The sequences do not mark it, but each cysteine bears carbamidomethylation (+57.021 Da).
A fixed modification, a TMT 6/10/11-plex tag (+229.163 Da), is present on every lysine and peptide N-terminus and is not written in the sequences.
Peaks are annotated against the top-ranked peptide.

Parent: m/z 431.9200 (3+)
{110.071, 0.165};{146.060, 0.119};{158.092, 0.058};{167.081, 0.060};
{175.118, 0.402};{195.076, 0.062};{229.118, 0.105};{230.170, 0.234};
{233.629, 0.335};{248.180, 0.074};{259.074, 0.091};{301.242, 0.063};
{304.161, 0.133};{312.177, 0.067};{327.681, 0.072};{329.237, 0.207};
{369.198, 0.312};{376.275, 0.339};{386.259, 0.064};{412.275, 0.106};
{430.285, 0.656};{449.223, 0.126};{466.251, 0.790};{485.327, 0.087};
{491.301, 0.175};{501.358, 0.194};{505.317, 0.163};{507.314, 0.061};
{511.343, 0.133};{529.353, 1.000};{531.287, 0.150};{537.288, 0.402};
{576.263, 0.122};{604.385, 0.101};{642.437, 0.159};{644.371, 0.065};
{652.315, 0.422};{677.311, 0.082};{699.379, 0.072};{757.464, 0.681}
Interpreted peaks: 175.118: y1 +R, 312.177: y2 +H, 369.198: y3 +G, 466.251: y4 +P, 233.629: y4^2, 537.288: y5 +A, 652.315: y6 +D, 329.237: b1 +V, 430.285: b2 +T, 529.353: b3 +V, 642.437: b4 +I, 757.464: b5 +D, 158.092: y1-NH3, 449.223: y4-NH3, 412.275: b2-H2O, 511.343: b3-H2O, 301.242: a1, 501.358: a3, 229.118: ID internal, 110.071: imm(H), 230.170: tag ion
Potential peptides:
1) VTVIDAPGHR - high, 99%
Monoisotopic mass: 1292.7404 Da
Precursor error: -1.7 ppm
Bonds covered: 9 of 9
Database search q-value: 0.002
Protein match: Elongation factor 1-alpha (CTHT_0012210, G0S136)
Protein positions: 88-97
Precursor neutral mass: 1292.738 Da
Peptide ends: one end was not made by the enzyme
Order not shown by the fragments: none

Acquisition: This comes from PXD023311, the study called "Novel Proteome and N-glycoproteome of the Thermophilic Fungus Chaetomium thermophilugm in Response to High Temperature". The sample comes from Thermochaetoides thermophila. Experimental condition: strain: CGMCC 3.17990; material: mycelium; medium: CCM medium; time: 3 days growth; temperature: 30, 50 and 55 °C mixed in one TMT set; fraction: 7. The protein sample was treated with trypsin for digestion. Measured on Q Exactive Plus (HCD).